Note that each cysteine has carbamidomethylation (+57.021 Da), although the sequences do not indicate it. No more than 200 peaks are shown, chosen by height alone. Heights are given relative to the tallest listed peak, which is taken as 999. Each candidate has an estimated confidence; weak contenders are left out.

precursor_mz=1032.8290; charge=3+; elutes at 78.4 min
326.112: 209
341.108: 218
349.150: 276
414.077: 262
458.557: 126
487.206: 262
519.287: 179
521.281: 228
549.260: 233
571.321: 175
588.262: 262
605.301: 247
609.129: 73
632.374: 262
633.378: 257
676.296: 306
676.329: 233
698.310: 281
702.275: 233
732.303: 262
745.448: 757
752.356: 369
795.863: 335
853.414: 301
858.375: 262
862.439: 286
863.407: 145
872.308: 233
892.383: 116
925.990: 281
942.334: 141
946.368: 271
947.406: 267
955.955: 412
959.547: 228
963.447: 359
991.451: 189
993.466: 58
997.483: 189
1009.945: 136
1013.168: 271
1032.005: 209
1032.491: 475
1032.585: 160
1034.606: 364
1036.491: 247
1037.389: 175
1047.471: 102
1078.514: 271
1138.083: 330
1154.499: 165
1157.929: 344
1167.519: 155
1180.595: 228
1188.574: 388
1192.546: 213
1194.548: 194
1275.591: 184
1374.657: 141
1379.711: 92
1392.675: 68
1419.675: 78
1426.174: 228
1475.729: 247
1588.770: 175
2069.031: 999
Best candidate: DLGSNSFLETQTVDNDGDGTADVLLFQPK (very likely)
Modifications: none; Precursor mass error: +2.6 ppm; Protein: DUF4861 domain-containing protein (SAMN05444388_11263, A0A1M5TVU9); Organism: Flavobacterium johnsoniae; Observed mass: 3095.465 Da
Ion assignments:
mz,ion
349.150,int NSF
487.206,b5
519.287,y4
632.374,y5
745.448,y6
959.547,y8
963.447,b9
1047.471,b10-NH3
1188.574,y22(2+)
1192.546,b11
1275.591,b12-H2O
1374.657,b13-H2O
1392.675,b13
1426.174,y27-NH3(2+)
1475.729,y14

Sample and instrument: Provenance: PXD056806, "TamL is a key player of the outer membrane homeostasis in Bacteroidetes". The analysed material came from Flavobacterium johnsoniae. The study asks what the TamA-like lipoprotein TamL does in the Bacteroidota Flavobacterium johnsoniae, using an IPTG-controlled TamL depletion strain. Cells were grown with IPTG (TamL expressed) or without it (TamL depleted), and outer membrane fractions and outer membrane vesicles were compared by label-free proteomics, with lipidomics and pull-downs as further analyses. Proteolysis: trypsin. Instrument used: timsTOF Pro.